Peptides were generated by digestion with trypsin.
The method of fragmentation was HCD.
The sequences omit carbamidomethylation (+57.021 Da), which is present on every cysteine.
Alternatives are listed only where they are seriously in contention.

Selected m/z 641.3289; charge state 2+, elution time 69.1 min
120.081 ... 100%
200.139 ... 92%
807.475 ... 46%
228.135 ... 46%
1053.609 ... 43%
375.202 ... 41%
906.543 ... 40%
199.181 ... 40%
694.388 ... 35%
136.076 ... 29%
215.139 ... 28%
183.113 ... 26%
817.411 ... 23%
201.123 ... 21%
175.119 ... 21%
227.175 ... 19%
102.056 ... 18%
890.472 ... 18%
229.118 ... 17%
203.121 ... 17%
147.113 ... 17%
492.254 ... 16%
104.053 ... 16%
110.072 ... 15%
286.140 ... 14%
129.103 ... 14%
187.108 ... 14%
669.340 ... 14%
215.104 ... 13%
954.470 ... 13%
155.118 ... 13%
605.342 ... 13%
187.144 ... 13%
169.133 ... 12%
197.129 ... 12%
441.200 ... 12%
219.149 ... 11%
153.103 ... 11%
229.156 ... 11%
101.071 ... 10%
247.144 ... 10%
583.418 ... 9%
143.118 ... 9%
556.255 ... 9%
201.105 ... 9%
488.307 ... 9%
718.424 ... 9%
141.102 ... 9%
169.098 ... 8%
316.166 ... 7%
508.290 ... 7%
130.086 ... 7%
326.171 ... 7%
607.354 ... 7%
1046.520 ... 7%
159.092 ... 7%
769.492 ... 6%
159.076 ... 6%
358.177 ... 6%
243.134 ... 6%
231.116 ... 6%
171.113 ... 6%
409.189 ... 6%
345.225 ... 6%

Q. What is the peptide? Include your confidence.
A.
* VDIGDILFSM(+15.99)R [almost certain, 99%]

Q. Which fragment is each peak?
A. 104.053 (immonium M) | 120.081 (immonium F) | 175.119 (y1+) | 187.108 (a2+) | 215.104 (b2+) | 326.171 (y5-H2O++) | 409.189 (y3+) | 492.254 (y4-CH4SO+) | 556.255 (y4+) | 605.342 (y5-CH4SO+) | 669.340 (y5+) | 718.424 (y6-CH4SO+) | 890.472 (y8-CH4SO+) | 954.470 (y8+)
Probable second peptide in the scan: NLFVISVYGIR [z=2] - 228.135 (b2+) | 345.225 (y3+) | 375.202 (b3+) | 508.290 (y4+) | 607.354 (y5+) | 694.388 (y6+) | 807.475 (y7+) | 906.543 (y8+) | 1053.609 (y9+)